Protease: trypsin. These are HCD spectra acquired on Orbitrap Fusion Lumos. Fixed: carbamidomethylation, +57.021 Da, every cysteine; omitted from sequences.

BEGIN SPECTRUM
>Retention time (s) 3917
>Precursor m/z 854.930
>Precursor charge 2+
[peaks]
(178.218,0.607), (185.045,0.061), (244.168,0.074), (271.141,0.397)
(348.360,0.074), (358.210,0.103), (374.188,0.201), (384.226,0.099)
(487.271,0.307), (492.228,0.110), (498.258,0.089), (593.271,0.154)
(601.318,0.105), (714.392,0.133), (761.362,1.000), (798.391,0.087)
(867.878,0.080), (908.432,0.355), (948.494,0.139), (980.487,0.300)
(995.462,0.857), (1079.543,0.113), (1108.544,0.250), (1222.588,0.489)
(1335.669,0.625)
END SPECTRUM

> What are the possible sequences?
MK(gg)LNISFPATGCQK
Estimated probability: 0.99
Other contenders: none found

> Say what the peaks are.
492.228 [y4], 593.271 [y5], 761.362 [y7], 908.432 [y8], 995.462 [y9], 1108.544 [y10], 1222.588 [y11], 1335.669 [y12], 374.188 [b2], 487.271 [b3], 601.318 [b4], 714.392 [b5], 948.494 [b7]

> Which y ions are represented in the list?
y4, y5, y7, y8, y9, y10, y11 and y12.